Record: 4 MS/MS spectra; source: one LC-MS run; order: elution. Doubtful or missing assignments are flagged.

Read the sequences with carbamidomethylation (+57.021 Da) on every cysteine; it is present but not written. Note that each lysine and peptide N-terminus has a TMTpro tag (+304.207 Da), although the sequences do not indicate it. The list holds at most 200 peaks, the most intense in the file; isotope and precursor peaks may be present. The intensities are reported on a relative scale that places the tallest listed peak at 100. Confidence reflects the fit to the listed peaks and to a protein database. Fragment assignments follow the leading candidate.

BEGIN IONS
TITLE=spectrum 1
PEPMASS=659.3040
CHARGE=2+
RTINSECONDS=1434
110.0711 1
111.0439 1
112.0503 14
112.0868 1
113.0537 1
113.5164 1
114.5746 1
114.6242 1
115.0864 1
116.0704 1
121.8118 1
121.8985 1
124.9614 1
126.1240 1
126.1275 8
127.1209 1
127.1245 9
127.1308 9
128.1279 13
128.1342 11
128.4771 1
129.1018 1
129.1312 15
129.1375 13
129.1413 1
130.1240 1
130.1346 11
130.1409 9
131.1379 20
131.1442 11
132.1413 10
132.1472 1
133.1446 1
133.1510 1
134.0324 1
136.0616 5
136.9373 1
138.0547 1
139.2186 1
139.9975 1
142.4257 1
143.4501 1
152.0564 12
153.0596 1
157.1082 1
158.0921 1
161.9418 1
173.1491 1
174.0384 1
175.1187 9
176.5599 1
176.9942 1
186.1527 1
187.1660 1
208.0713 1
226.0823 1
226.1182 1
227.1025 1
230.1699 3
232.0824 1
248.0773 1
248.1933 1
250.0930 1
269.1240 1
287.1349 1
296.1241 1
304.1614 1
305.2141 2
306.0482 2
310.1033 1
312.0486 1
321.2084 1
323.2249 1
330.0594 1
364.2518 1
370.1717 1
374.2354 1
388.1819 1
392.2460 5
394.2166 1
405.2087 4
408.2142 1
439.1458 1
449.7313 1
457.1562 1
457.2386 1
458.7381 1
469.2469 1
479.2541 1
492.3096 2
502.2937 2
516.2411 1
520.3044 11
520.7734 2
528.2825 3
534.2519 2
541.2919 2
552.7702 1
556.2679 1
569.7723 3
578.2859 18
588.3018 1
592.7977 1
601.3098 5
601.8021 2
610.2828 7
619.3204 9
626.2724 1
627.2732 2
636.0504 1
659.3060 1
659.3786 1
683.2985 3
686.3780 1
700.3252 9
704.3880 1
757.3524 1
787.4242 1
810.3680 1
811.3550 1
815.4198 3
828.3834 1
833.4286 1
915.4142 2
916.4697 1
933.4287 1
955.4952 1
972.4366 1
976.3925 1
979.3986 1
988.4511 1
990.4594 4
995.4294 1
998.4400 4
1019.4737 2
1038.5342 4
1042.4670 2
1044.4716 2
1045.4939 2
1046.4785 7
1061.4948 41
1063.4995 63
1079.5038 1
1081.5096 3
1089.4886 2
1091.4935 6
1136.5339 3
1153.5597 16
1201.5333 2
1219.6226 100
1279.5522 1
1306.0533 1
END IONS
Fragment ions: 175.1187 (y_1 +R), 304.1614 (y_2 +E), 405.2087 (y_3 +T), 534.2519 (y_4 +E), 392.2460 (b_1 +S), 520.3044 (b_2 +Q), 157.1082 (y_1-H2O), 158.0921 (y_1-NH3), 287.1349 (y_2-NH3), 388.1819 (y_3-NH3), 516.2411 (y_4-H2O), 700.3252 (y_6-H3PO4), 828.3834 (y_7-H3PO4), 502.2937 (b_2-H2O), 686.3780 (b_4-H3PO4), 815.4198 (b_5-H3PO4), 916.4697 (b_6-H3PO4), 364.2518 (a_1), 492.3096 (a_2), 659.3060 (p 2+), 112.0868 (immonium R-NH3), 305.2141 (intact tag), 126.1240 (tag reporter), 126.1275 (tag reporter), 127.1209 (tag reporter), 127.1245 (tag reporter), 127.1308 (tag reporter), 128.1279 (tag reporter), 128.1342 (tag reporter), 129.1312 (tag reporter), 129.1375 (tag reporter), 129.1413 (tag reporter), 130.1346 (tag reporter), 130.1409 (tag reporter), 131.1379 (tag reporter), 131.1442 (tag reporter), 132.1413 (tag reporter), 132.1472 (tag reporter), 133.1446 (tag reporter), 133.1510 (tag reporter)
Peptide candidates:
- SQPS[Phospho]ETER (0.90)
Elemental formula: C44[13C]7H86N13[15N]2O23P
Theoretical neutral mass: 1316.5934 Da
Intensity explained: 33%

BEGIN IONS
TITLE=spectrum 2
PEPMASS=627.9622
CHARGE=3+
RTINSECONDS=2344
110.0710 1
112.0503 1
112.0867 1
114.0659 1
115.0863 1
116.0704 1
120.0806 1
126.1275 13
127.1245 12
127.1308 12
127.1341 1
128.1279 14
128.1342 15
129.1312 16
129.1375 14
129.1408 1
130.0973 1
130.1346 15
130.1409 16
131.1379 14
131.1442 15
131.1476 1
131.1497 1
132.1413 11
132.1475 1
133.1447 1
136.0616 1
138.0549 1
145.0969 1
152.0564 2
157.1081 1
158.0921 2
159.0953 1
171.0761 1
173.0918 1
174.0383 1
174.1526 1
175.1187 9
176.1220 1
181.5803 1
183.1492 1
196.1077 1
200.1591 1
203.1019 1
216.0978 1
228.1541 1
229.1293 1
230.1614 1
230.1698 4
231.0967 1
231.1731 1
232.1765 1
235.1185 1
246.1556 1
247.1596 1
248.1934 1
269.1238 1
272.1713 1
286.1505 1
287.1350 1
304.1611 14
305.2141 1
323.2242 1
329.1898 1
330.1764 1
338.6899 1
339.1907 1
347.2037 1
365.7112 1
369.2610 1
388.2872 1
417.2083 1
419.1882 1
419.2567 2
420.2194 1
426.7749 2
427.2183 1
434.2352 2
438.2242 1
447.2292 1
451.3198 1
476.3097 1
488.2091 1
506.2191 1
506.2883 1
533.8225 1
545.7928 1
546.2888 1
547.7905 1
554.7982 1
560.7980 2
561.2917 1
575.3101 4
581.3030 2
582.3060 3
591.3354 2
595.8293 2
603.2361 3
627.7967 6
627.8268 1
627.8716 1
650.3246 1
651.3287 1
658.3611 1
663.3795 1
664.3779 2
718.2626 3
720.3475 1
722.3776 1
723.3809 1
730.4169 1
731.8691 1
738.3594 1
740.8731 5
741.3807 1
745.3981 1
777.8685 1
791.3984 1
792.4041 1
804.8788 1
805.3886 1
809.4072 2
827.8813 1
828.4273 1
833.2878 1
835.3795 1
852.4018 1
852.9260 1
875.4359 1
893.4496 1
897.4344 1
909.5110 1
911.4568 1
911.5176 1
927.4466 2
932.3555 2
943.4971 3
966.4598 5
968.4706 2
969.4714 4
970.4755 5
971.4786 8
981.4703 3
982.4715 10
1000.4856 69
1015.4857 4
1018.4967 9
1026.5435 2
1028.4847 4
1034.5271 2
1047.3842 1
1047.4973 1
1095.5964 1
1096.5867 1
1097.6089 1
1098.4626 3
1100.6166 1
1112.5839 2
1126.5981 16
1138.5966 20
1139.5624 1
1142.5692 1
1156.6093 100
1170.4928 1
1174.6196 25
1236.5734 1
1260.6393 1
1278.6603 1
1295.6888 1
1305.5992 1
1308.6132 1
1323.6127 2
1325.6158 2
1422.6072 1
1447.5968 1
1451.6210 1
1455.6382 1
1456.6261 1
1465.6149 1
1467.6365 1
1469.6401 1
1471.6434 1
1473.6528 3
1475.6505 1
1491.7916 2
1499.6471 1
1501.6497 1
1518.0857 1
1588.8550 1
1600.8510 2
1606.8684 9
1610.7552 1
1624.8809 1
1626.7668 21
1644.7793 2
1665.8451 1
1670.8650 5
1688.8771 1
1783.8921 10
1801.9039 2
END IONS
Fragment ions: 175.1187 (y_1 +R), 304.1611 (y_2 +E), 419.1882 (y_3 +D), 369.2610 (b_1 2+ +K), 426.7749 (b_2 2+ +D), 476.3097 (b_3 2+ +V), 533.8225 (b_4 2+ +D), 591.3354 (b_5 2+ +D), 157.1081 (y_1-H2O), 158.0921 (y_1-NH3), 286.1505 (y_2-H2O), 287.1350 (y_2-NH3), 488.2091 (y_4-H3PO4), 603.2361 (y_5-H3PO4), 718.2626 (y_6-H3PO4), 833.2878 (y_7-H3PO4), 932.3555 (y_8-H3PO4), 1047.3842 (y_9-H3PO4), 740.8731 (b_8-H3PO4 2+), 112.0867 (immonium R-NH3), 305.2141 (intact tag), 126.1275 (tag reporter), 127.1245 (tag reporter), 127.1308 (tag reporter), 127.1341 (tag reporter), 128.1279 (tag reporter), 128.1342 (tag reporter), 129.1312 (tag reporter), 129.1375 (tag reporter), 129.1408 (tag reporter), 130.1346 (tag reporter), 130.1409 (tag reporter), 131.1379 (tag reporter), 131.1442 (tag reporter), 131.1476 (tag reporter), 131.1497 (tag reporter), 132.1413 (tag reporter), 132.1475 (tag reporter), 133.1447 (tag reporter), 159.0953 (y_1-NH3 M+1), 176.1220 (y_1 M+1), 741.3807 (b_8-H3PO4 2+ M+1)
Peptide candidates:
- KDVDDDS[Phospho]DER (0.90)
Elemental formula: C61[13C]14H123N16[15N]4O33P
Theoretical neutral mass: 1880.8650 Da
Intensity explained: 33%

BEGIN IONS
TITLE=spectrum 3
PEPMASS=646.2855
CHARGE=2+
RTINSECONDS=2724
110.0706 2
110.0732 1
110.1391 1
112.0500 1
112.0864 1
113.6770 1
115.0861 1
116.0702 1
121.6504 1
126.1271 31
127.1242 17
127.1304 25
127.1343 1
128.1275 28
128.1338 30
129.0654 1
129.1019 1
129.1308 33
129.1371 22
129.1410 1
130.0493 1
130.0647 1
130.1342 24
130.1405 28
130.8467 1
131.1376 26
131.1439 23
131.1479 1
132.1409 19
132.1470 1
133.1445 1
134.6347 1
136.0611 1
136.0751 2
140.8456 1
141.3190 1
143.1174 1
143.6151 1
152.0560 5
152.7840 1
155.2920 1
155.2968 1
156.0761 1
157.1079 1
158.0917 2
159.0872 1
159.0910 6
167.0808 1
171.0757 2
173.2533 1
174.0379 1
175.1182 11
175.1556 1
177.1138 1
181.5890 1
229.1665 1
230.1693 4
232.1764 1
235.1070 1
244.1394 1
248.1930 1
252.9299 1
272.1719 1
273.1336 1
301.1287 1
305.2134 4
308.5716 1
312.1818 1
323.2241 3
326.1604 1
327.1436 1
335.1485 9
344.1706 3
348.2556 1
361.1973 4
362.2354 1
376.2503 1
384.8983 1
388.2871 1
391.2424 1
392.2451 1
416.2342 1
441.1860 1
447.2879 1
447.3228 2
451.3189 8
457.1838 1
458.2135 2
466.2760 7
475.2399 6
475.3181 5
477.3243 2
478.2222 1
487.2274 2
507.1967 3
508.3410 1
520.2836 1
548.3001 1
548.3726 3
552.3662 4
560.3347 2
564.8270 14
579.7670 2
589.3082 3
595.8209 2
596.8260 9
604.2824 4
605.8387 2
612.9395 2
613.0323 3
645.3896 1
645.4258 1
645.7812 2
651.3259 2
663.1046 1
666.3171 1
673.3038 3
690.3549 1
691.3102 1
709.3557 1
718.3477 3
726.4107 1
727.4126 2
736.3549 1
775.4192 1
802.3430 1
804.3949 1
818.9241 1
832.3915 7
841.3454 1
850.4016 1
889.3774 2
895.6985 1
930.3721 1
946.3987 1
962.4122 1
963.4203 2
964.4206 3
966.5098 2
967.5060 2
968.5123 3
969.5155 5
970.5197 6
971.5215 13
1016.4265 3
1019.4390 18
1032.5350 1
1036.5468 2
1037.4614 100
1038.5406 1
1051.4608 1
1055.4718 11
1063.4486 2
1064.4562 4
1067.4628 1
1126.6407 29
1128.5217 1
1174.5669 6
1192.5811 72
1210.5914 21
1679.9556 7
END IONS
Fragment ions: 175.1182 (y_1 +R), 361.1973 (y_2 +W), 475.2399 (y_3 +N), 604.2824 (y_4 +E), 392.2451 (b_1 +S), 157.1079 (y_1-H2O), 158.0917 (y_1-NH3), 344.1706 (y_2-NH3), 458.2135 (y_3-NH3), 673.3038 (y_5-H3PO4), 802.3430 (y_6-H3PO4), 112.0864 (immonium R-NH3), 159.0910 (immonium W), 305.2134 (intact tag), 126.1271 (tag reporter), 127.1242 (tag reporter), 127.1304 (tag reporter), 127.1343 (tag reporter), 128.1275 (tag reporter), 128.1338 (tag reporter), 129.1308 (tag reporter), 129.1371 (tag reporter), 129.1410 (tag reporter), 130.1342 (tag reporter), 130.1405 (tag reporter), 131.1376 (tag reporter), 131.1439 (tag reporter), 131.1479 (tag reporter), 132.1409 (tag reporter), 132.1470 (tag reporter), 133.1445 (tag reporter)
Peptide candidates:
- SES[Phospho]ENWR (0.70)
- S[Phospho]ESENWR (0.20)
Same sequence; the site is what is uncertain.

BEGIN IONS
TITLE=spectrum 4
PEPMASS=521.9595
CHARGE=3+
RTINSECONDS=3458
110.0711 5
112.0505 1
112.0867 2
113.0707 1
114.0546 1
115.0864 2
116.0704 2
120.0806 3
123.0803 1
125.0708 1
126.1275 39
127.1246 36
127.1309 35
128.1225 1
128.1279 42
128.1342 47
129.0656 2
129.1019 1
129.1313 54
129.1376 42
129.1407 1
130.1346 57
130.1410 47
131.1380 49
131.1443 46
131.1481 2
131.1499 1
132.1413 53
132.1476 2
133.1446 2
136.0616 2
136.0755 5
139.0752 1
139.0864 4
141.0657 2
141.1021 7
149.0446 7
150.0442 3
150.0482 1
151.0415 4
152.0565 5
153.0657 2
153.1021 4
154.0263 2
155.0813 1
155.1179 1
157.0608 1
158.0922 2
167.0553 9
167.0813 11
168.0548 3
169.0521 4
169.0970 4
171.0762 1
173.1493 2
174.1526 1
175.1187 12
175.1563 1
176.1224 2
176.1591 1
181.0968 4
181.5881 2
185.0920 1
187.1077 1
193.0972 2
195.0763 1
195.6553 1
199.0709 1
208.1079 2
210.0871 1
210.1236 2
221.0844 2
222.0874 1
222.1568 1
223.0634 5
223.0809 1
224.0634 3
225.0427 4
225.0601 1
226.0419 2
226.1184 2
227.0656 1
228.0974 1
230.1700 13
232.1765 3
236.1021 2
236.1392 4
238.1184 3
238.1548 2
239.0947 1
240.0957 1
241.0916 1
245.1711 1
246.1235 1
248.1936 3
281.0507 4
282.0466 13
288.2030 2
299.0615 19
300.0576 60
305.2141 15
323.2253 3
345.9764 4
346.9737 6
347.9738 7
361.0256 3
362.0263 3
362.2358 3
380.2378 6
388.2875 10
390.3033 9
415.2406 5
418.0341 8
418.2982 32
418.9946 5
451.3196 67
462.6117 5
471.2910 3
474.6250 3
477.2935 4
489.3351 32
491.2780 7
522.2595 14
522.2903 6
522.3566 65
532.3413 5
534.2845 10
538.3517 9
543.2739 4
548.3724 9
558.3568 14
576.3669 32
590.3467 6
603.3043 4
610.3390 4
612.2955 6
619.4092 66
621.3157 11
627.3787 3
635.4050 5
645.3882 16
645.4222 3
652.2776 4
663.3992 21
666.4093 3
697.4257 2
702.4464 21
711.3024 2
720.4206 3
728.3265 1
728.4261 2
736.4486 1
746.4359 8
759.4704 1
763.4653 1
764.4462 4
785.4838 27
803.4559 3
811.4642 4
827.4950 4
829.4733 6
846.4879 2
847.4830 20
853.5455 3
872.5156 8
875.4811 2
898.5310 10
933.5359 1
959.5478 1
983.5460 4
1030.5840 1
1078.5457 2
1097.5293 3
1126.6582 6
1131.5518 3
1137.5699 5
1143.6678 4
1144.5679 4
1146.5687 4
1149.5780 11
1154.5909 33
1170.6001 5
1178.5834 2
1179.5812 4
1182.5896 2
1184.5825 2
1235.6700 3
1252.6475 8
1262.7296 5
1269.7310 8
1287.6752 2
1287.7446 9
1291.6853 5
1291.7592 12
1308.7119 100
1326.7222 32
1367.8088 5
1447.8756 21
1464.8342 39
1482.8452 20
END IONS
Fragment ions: 451.3196 (y_1 +K), 619.4092 (y_3 +PA), 1146.5687 (y_8), 418.2982 (b_1 +I), 489.3351 (b_2 +A), 576.3669 (b_3 +S), 663.3992 (b_4 +S), 764.4462 (b_5 +T), 702.4464 (y_4-H3PO4), 558.3568 (b_3-H2O), 645.3882 (b_4-H2O), 746.4359 (b_5-H2O), 847.4830 (b_6-H3PO4), 390.3033 (a_1), 548.3724 (a_3), 635.4050 (a_4), 736.4486 (a_5), 305.2141 (intact tag), 126.1275 (tag reporter), 127.1246 (tag reporter), 127.1309 (tag reporter), 128.1225 (tag reporter), 128.1279 (tag reporter), 128.1342 (tag reporter), 129.1313 (tag reporter), 129.1376 (tag reporter), 129.1407 (tag reporter), 130.1346 (tag reporter), 130.1410 (tag reporter), 131.1380 (tag reporter), 131.1443 (tag reporter), 131.1481 (tag reporter), 131.1499 (tag reporter), 132.1413 (tag reporter), 132.1476 (tag reporter), 133.1446 (tag reporter)
Peptide candidates:
- IASSTT[Phospho]PAK (0.99)
Elemental formula: C53[13C]14H117N12[15N]4O23P
Theoretical neutral mass: 1562.8566 Da
Intensity explained: 49%

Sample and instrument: This sample is of Mus musculus origin. Conditions of this sample: material: chondrocytes; extract: phosphopeptide enriched (Fe-NTA); fraction: 02. The proteins underwent trypsin digestion. Analysis was carried out on Orbitrap Fusion Lumos.